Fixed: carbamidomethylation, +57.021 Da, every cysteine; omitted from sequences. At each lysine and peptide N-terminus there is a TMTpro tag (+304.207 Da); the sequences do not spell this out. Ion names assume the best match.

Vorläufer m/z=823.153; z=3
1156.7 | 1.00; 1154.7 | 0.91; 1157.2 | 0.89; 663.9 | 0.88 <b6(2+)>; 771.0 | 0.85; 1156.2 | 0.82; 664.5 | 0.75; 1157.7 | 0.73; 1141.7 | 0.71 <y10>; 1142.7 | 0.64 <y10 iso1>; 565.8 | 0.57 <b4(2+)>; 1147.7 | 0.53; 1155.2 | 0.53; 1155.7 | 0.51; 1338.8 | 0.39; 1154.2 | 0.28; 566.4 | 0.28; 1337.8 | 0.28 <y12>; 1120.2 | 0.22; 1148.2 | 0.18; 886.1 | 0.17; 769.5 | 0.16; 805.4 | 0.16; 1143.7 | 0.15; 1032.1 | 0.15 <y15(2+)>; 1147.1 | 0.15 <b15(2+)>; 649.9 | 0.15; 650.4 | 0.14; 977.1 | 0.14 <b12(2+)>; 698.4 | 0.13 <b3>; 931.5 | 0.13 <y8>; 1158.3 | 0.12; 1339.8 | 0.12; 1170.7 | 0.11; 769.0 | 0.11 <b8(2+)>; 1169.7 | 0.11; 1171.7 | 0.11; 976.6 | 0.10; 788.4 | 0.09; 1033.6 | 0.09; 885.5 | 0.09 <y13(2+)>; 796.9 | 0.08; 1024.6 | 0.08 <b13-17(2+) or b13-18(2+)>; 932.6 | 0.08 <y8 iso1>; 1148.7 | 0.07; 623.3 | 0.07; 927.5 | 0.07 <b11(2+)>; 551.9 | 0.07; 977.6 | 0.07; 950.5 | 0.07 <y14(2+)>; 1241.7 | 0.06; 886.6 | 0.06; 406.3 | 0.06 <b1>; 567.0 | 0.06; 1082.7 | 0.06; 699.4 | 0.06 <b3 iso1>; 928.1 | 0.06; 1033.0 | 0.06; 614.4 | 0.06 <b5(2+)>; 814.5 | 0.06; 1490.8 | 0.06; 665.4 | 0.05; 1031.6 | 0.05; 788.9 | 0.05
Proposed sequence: TYEKPVPISTQVLLDR [high, 99%]
Mods: only the fixed ones
Molecular formula: C100[13C]14H189N23[15N]4O32
Theoretical neutral mass: 2466.4343 Da
Protein: NADH-quinone oxidoreductase (KY5_4713, A0A291QDF5)
Taxon: Streptomyces formicae
Observed mass: 2466.437 Da

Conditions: Sample from Streptomyces formicae. Proteolysis: trypsin. Instrument = Orbitrap Eclipse; fragmentation = CID. MS2 resolution: low (0.5 m/z tolerance).